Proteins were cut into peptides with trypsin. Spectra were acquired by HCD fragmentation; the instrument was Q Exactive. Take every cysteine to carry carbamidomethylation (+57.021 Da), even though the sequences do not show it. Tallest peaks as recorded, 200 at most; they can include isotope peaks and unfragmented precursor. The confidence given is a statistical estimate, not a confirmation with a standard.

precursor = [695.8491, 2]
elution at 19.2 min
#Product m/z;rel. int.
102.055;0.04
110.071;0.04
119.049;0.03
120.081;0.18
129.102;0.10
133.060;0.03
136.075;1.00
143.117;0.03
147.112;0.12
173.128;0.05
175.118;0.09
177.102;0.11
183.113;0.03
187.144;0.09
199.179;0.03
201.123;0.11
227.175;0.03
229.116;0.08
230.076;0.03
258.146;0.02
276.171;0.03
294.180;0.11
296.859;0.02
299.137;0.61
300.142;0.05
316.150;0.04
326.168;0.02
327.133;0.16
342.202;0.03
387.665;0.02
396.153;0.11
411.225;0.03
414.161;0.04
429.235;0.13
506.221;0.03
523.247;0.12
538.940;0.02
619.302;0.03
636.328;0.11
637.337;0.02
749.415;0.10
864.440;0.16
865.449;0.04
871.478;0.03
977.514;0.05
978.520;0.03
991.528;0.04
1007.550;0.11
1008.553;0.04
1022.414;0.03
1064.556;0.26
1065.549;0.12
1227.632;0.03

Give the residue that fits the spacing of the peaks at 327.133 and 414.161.
The separation is 87.028, consistent with serine (S) at residue mass 87.032.

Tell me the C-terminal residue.
Lysine, K.

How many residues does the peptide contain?
Residues: 11.

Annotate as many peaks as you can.
147.112 → y1
294.180 → y2
523.247 → y4
636.328 → y5
749.415 → y6
864.440 → y7
977.514 → y8
1064.556 → y9
1227.632 → y10
327.133 → b2
414.161 → b3
129.102 → y1-H2O
276.171 → y2-H2O
506.221 → y4-NH3
619.302 → y5-NH3
396.153 → b3-H2O
299.137 → a2
173.128 → int SI-CO
183.113 → int SI-H2O
199.179 → int LI-CO
201.123 → int SI
227.175 → int LI
229.116 → int ID
230.076 → int ND
316.150 → int SID
342.202 → int IDL
120.081 → Imm-F
136.075 → Imm-Y
300.142 → a2 M+1
637.337 → y5 M+1
865.449 → y7 M+1
978.520 → y8 M+1

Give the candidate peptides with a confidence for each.
YYSIDLINDFK
Chance of being right: 99%

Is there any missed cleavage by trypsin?
No.

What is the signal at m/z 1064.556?
What appears at m/z 1064.556 is y9, namely the last 9 residues (SIDLINDFK), charge 1+.

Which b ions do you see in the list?
b2 and b3.

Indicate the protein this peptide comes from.
BRCT domain-containing protein (DDB_G0292714, Q54D26, Dictyostelium discoideum), residues 101 to 111.